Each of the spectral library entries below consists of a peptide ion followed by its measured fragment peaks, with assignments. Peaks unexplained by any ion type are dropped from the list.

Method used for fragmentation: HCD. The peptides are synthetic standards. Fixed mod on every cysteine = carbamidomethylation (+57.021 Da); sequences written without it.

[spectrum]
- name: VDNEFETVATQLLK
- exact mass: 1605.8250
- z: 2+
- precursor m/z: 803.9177
peak_mz Abund annotation
120.081 10 imm F
129.102 7 y1-H2O
130.086 7 y1-NH3
147.112 20 y1
187.107 10 a2
201.123 3 int. TV
215.102 30 b2
216.097 15 int. NE-CO
226.081 17 int. NE-H2O
230.076 18 int. DN
230.113 5 int. TQ
242.186 3 y2-H2O
244.092 40 int. NE
249.123 6 int. EF-CO
259.107 4 int. EF-H2O
260.196 16 y2
277.117 10 int. EF
301.150 15 a3
311.134 4 b3-H2O
329.145 43 b3
341.109 5 int. DNE-H2O
343.196 10 int. TQL
359.118 34 int. DNE
360.155 4 int. FET-H2O
373.148 5 int. NEF-H2O
373.280 20 y3
378.164 4 int. FET
391.160 15 int. NEF
414.233 13 int. ATQL
430.191 16 a4
440.177 6 b4-H2O
441.156 8 b4-NH3
456.279 4 int. TQLL
458.187 33 b4
483.327 3 y4-H2O
484.315 8 y4-NH3
501.338 19 y4
506.186 11 int. DNEF
577.263 6 a5
588.227 6 b5-NH3
602.386 42 y5
605.257 8 b5
655.412 4 y6-H2O
673.422 84 y6
717.275 4 b6-NH3
734.294 3 b6
772.490 44 y7
817.336 6 b7-H2O
818.319 4 b7-NH3
835.348 4 b7
873.538 95 y8
984.570 18 y9-H2O
1002.580 100 y9
1131.634 9 y10-H2O
1149.649 90 y10
1260.681 6 y11-H2O
1278.696 16 y11
1392.725 9 y12
1507.765 9 y13
Confidence: almost certain

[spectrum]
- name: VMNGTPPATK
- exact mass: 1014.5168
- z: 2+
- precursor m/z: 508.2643
peak_mz Abund annotation
104.052 3 imm M
147.113 2 y1
172.071 1 int. NG
203.121 75 a2
231.115 31 b2
246.090 5 int. MN
248.160 2 y2
255.109 2 int. NGT-H2O
257.156 1 y5²⁺
266.149 1 int. PPA
273.118 3 int. NGT
298.673 1 y6-H2O²⁺
303.113 2 int. MNG
319.197 1 y3
345.157 6 b3
367.196 1 int. TPPA
384.205 8 y8-H2O²⁺
393.210 2 y8²⁺
402.179 2 b4
404.159 1 int. MNGT
416.249 4 y4
449.724 7 y9-H2O²⁺
458.731 9 y9²⁺
485.218 3 b5-H2O
486.203 2 b5-NH3
495.292 5 y5-H2O
499.261 9 precursor-H2O²⁺
499.753 6 precursor-NH3²⁺
503.227 2 b5
513.302 64 y5
614.349 8 y6
653.359 5 y7-H2O
671.370 26 y7
767.402 10 y8-H2O
768.389 14 y8-NH3
785.413 100 y8
898.442 1 y9-H2O
899.427 6 y9-NH3
916.452 11 y9
Confidence: almost certain

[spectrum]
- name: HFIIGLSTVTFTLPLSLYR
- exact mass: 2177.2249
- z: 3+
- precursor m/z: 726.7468
peak_mz Abund annotation
120.080 18 imm F
201.123 7 int. LS
374.723 17 y6²⁺
426.244 6 b8-H2O²⁺
475.773 10 b9-H2O²⁺
526.300 14 b10-H2O²⁺
535.305 11 b10²⁺
568.328 9 b5
650.349 9 b12-H2O²⁺
659.360 9 b12²⁺
681.404 8 b6
720.740 6 precursor-H2O³⁺
748.433 100 y6
768.438 9 b7
851.469 14 b8-H2O
861.518 18 y7
869.484 8 b8
950.545 8 b9-H2O
962.564 24 y8
968.556 12 b9
1051.593 7 b10-H2O
1109.624 12 y9
1210.665 18 y10
1299.704 9 b12-H2O
Confidence: almost certain

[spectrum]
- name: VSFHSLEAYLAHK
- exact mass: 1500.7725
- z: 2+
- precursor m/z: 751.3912
peak_mz Abund annotation
110.071 100 imm H
120.081 25 imm F
129.102 13 y1-H2O
130.086 8 y1-NH3
136.075 10 imm Y
147.113 16 y1
181.107 4 int. AH-CO
187.107 4 b2
201.123 3 int. SL
209.103 13 int. AH
225.098 13 int. HS
257.139 8 int. FH-CO
266.160 22 y2-H2O
284.171 34 y2
285.134 13 int. FH
316.164 3 b3-H2O
348.191 3 int. AYL
354.155 5 int. SFH-H2O
355.207 16 y3
372.165 8 int. SFH
401.202 4 int. SLEA
419.228 3 int. AYLA
443.238 13 a4
467.227 5 int. HSLE
468.292 7 y4
471.235 8 b4
530.268 3 a5
540.258 4 b5-H2O
558.266 9 b5
575.805 10 y10-H2O²⁺
584.809 9 y10²⁺
631.355 4 y5
653.338 3 b6-H2O
671.349 5 b6
693.336 3 y12-NH3²⁺
702.400 6 y6
782.376 3 b7-H2O
800.394 7 b7
814.407 4 y7-NH3
831.437 5 y7
853.419 3 b8-H2O
871.426 13 b8
944.519 9 y8
1006.495 3 a9
1013.535 4 y9-H2O
1016.481 3 b9-H2O
1031.553 20 y9
1034.492 13 b9
1147.583 3 b10
1168.600 4 y10
1218.610 3 b11
Confidence: almost certain